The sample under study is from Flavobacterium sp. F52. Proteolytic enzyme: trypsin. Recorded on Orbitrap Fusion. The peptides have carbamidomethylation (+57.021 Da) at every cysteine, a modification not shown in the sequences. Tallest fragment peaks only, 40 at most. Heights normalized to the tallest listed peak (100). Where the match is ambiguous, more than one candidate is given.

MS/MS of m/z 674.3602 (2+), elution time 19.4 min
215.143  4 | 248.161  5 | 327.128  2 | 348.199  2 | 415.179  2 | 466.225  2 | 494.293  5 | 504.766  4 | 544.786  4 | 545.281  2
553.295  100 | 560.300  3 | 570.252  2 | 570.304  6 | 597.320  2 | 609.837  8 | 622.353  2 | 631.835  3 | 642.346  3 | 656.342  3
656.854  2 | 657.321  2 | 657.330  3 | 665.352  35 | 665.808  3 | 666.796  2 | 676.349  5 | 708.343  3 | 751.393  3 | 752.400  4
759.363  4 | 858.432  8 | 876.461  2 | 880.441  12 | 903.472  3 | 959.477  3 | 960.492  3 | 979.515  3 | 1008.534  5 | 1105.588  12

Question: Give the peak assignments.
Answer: {"248.16": "y2 +TK", "494.29": "y4 +FV", "622.35": "y5 +Q", "751.39": "y6 +E", "880.44": "y7 +E", "1008.53": "y8 +K", "504.77": "y8++", "1105.59": "y9 +P", "553.30": "y9++", "609.84": "y10++ +L", "597.32": "b5", "544.79": "y9-NH3++", "708.34": "b6-H2O", "215.14": "a2", "665.35": "precursor-H2O++", "759.36": "PKEEQF internal"}

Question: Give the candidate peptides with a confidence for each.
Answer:
* ELPKEEQFVTK - 0.99

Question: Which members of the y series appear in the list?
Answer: y2, y4, y5, y6, y7, y8, y9 and y10.

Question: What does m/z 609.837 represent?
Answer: The ion at m/z 609.837 is y10++, corresponding to the last 10 residues (LPKEEQFVTK), charge 2+.

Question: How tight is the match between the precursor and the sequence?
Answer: The theoretical value, m/z 674.3614, yields a relative error of -1.7 ppm.